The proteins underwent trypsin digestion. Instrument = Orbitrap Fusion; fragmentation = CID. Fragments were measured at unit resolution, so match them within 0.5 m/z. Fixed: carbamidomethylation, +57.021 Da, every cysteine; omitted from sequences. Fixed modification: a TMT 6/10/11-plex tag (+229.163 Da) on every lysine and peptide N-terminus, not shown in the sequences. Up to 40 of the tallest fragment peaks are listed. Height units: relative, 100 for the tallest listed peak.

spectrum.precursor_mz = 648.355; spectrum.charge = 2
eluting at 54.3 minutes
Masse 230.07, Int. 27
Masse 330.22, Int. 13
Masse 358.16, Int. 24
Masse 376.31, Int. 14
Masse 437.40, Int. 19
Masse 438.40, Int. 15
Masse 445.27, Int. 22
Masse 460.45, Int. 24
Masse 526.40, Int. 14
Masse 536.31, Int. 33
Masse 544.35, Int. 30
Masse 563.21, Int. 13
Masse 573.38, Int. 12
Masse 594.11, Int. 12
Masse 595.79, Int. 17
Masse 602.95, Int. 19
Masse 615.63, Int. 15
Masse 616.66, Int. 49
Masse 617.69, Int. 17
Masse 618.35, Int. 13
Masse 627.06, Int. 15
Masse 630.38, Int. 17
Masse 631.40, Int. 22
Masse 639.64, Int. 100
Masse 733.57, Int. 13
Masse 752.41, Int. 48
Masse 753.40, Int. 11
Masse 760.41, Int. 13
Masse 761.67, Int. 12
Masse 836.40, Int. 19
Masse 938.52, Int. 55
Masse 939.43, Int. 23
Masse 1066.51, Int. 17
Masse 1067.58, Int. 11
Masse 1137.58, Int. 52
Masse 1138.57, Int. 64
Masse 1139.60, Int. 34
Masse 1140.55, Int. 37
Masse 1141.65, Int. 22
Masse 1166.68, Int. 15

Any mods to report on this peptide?
None.

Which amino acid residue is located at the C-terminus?
That is lysine (K).

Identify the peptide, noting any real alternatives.
QSVSECK - near certain, 99%

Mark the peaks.
376.31: y1 | 536.31: y2 | 752.41: y4 | 938.52: y6 | 358.16: b1 | 445.27: b2 | 544.35: b3 | 631.40: b4 | 760.41: b5 | 526.40: b3-H2O | 330.22: a1 | 639.64: p-H2O 2+ | 753.40: y4 13C | 939.43: y6 13C

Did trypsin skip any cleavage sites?
None.

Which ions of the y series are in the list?
y1, y2, y4 and y6.

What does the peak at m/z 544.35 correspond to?
m/z: 544.35 | Ion: b3 | Description: the first 3 residues (QSV), charge 1+